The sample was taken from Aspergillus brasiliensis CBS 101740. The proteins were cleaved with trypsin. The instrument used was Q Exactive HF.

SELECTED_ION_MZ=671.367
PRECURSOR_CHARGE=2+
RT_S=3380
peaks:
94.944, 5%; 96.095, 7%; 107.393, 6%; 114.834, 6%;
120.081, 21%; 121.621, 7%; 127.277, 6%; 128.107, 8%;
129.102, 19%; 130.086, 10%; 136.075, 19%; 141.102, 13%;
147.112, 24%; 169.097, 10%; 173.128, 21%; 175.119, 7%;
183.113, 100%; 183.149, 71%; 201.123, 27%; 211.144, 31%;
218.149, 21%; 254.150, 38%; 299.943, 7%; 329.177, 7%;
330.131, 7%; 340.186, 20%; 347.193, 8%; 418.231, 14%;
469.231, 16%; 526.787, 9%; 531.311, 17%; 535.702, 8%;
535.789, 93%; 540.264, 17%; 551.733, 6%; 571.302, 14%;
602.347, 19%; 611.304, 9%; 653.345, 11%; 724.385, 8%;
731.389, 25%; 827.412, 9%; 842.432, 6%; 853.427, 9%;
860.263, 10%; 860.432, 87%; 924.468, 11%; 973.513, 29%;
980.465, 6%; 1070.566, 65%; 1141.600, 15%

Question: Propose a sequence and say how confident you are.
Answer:
1) VTAPIEEALAEAK (high, 99%)

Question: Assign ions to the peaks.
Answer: 183.113 (b2-H2O), 535.789 (y10++), 860.432 (y8), 183.149 (int. PI-CO), 1070.566 (y10), 254.150 (b3-H2O), 211.144 (int. PI), 973.513 (y9), 201.123 (b2), 731.389 (y7), 147.112 (y1), 218.149 (y2), 173.128 (a2), 340.186 (int. PIE), 129.102 (y1-H2O), 602.347 (y6), 531.311 (y5), 540.264 (int. PIEEA), 1141.600 (y11), 418.231 (y4), 571.302 (y11++), 141.102 (int. AP-CO), 653.345 (int. PIEEAL), 169.097 (int. AP), 130.086 (y1-NH3), 526.787 (y10-H2O++), 347.193 (y3), 329.177 (y3-H2O), 330.131 (int. EEA), 842.432 (y8-H2O)

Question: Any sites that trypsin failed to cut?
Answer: Missed sites: 0.